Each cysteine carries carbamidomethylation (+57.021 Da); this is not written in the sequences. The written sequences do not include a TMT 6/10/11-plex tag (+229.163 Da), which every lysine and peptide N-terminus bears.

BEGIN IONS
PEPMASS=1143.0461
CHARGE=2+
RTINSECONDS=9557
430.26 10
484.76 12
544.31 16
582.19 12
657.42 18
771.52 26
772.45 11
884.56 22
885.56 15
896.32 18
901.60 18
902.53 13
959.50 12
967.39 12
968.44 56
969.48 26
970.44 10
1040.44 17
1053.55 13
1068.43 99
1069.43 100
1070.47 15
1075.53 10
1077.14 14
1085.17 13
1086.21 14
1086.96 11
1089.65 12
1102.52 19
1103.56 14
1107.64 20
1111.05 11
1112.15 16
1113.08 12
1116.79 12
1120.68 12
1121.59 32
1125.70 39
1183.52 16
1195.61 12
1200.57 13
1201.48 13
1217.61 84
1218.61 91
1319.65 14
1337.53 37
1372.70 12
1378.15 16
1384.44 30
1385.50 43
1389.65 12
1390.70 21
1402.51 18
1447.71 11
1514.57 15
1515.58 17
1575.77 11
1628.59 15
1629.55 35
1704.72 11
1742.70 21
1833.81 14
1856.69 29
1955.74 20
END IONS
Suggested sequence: TVNLNLW(diox)DTAGQEEYDR
Confidence: 0.90
Mods: dioxidation on W7
Calculated mass: 2284.0811 Da
Cleavages seen: 10 of 16
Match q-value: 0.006
Taxon: Mus musculus
Order taken from the database: T1-V2, G11-E13, E14-R17
Fragment ions:
1068.43	y(9)
1217.61	b(8)
771.52	b(5)
884.56	b(6)
1102.52	b(7)
896.32	y(7)
657.42	b(4)
1515.58	y(12) 13C
544.31	b(3)
1183.52	y(10)
1628.59	y(13)
1514.57	y(12)
885.56	b(6) 13C
1103.56	b(7) 13C
1200.57	b(8)-17
1389.65	b(10)
1372.70	b(10)-17
967.39	y(8)
582.19	y(4)
772.45	b(5) 13C
430.26	b(2)

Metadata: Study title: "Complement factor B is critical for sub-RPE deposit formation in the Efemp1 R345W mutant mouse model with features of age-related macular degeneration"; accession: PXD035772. Sample source (organism): Mus musculus. The proteins had been digested by trypsin. Spectra from Orbitrap Fusion Lumos, fragmentation method CID. Expect fragment mass errors of up to 0.5 m/z.